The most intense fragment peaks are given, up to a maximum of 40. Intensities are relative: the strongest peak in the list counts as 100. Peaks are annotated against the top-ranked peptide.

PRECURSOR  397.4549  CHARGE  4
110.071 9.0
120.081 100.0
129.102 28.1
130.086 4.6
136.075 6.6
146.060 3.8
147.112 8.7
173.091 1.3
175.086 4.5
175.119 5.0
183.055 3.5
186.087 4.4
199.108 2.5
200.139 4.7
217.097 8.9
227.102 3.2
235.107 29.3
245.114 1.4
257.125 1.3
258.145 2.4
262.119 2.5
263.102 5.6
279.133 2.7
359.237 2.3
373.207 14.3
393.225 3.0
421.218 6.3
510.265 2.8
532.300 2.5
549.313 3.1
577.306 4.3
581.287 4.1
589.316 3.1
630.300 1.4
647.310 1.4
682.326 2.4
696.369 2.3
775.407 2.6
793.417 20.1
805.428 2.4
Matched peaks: 147.112 y1, 373.207 y3, 510.265 y4, 696.369 y6, 793.417 y7, 532.300 y10 2+, 589.316 y11 2+, 263.102 b2, 129.102 y1-H2O, 130.086 y1-NH3, 258.145 y2-H2O, 775.407 y7-H2O, 235.107 a2, 186.087 internal-NA, 199.108 internal-PE-CO, 200.139 internal-AK, 227.102 internal-PE, 257.125 internal-NAA, 262.119 internal-FN, 421.218 internal-PSVH, 647.310 internal-PSVHPE, 110.071 H immonium, 120.081 F immonium
Candidate sequences:
1) FDFNAAKPSVHPEK - 99%
Modified residues: none
Matched intensity: 81%
Observed mass: 1585.790 Da

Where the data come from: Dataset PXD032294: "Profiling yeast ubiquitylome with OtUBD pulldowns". Source species: Saccharomyces cerevisiae. Experimental condition: material: whole cell lysate, affinity pulldown eluate; medium: YPD; time: mid-exponential phase. Digest: trypsin. Instrument = Q Exactive.